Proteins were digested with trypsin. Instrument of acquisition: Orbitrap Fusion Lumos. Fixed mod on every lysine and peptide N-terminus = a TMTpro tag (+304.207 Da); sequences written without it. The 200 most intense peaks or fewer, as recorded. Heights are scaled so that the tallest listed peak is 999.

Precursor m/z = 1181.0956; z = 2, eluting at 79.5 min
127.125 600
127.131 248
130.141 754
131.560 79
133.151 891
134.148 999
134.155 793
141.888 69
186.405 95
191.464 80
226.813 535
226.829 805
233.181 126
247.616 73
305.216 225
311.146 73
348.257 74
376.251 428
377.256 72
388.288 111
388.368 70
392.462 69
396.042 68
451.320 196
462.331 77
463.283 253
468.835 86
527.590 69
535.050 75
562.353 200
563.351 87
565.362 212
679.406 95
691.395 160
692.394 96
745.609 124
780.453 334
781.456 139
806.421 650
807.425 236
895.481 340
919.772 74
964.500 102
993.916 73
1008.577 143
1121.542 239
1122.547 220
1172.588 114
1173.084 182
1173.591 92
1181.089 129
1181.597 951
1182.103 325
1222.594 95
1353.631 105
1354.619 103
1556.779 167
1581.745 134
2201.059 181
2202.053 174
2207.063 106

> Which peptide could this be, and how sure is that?
ASVEDWETMIDTNNK 99%

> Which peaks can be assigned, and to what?
451.320 → y1
565.362 → y2
679.406 → y3
780.453 → y4
895.481 → y5
376.251 → b1
463.283 → b2
562.353 → b3
691.395 → b4
806.421 → b5
1121.542 → b7
1222.594 → b8
1353.631 → b9
1581.745 → b11
348.257 → a1
1172.588 → parent-17^2+
305.216 → tag ion
127.125 → tag reporter
127.131 → tag reporter
130.141 → tag reporter
133.151 → tag reporter
134.148 → tag reporter
134.155 → tag reporter
377.256 → b1 isotope
563.351 → b3 isotope
692.394 → b4 isotope
781.456 → y4 isotope
807.425 → b5 isotope
1122.547 → b7 isotope
1173.084 → parent-17^2+ isotope
1173.591 → parent-17^2+ 2nd isotope